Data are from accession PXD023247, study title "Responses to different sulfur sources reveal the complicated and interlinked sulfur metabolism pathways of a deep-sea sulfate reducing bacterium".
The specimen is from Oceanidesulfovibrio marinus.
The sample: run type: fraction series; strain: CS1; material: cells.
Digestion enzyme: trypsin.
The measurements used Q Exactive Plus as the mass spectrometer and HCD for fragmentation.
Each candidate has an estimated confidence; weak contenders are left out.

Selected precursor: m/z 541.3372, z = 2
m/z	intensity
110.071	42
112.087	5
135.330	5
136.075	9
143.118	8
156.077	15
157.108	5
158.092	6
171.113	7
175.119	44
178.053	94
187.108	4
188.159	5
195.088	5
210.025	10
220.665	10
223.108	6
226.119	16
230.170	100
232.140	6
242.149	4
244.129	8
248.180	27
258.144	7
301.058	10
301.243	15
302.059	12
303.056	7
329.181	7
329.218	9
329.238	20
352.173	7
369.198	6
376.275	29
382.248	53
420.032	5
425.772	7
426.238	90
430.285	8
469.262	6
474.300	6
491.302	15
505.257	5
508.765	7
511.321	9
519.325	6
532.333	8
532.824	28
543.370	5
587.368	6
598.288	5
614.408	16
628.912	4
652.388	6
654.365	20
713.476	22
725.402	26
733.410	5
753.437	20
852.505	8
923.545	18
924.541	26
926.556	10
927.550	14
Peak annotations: 110.071: imm H | 112.087: imm R-NH3 | 157.108: y1-H2O | 158.092: y1-NH3 | 175.119: y1 | 230.170: intact tag | 232.140: y2 | 301.243: a1 | 329.238: b1 | 352.173: y3-NH3 | 369.198: y3 | 425.772: b6^2 | 430.285: b2 | 532.333: parent-H2O^2 | 532.824: parent-NH3^2 | 543.370: b3 | 614.408: b4 | 652.388: y6 | 713.476: b5 | 753.437: y7
Candidate peptides:
1. [+229.1629]-VTLAVHGR [99%]
Theoretical neutral mass: 1080.6607 Da | Precursor error: -0.8 ppm | Intensity explained: 36% | Bonds covered: 7 of 7 | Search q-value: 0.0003